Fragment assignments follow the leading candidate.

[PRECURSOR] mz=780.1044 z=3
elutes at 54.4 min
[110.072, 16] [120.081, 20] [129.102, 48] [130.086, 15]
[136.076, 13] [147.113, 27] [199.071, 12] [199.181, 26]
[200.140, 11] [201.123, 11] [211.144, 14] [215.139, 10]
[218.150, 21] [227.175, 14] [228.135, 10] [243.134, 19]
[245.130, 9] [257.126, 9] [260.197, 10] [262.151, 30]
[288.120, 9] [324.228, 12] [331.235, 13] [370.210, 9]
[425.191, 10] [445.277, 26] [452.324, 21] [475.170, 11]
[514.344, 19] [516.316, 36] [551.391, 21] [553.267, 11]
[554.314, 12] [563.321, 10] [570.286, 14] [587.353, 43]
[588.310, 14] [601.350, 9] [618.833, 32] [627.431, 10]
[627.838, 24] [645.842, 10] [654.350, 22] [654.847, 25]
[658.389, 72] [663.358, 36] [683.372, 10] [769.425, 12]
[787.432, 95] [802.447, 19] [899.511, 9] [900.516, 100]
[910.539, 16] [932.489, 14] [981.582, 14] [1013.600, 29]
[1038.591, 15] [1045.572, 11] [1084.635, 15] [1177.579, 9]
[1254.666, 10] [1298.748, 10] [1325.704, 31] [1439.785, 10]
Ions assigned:
y1 147.113
y2 218.150
y3 331.235
y4 445.277
y5 516.316
y6 587.353
y7 658.389
y8 787.432
y9 900.516
y10 1013.600
y11 1084.635
b4 452.324
b5 551.391
b9 910.539
b10 981.582
b11 1038.591
b12^2 563.321
b13 1254.666
b13^2 627.838
b14 1325.704
b14^2 663.358
y1-H2O 129.102
y1-NH3 130.086
y2-H2O 200.140
y2-NH3 201.123
y8-H2O 769.425
b12-H2O^2 554.314
b13-H2O^2 618.833
b14-H2O^2 654.350
b14-NH3^2 654.847
internal LI-CO 199.181
internal PL 211.144
internal IE-CO 215.139
internal LI 227.175
internal NI 228.135
internal IE 243.134
internal AAN 257.126
internal SEA 288.120
internal PLI 324.228
internal AANI 370.210
What it could be:
1. KPLIVTGSNAGSEAIIEAAANIAK (prob. 99%)
PTMs: none | Calculated mass: 2337.2904 Da | Backbone bonds with an ion: 17 of 23 | Residues whose order the peaks leave open: K1-I4, T6-N9

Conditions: Protein cleavage by trypsin. Tandem mass spectra were obtained on Q Exactive by means of HCD fragmentation.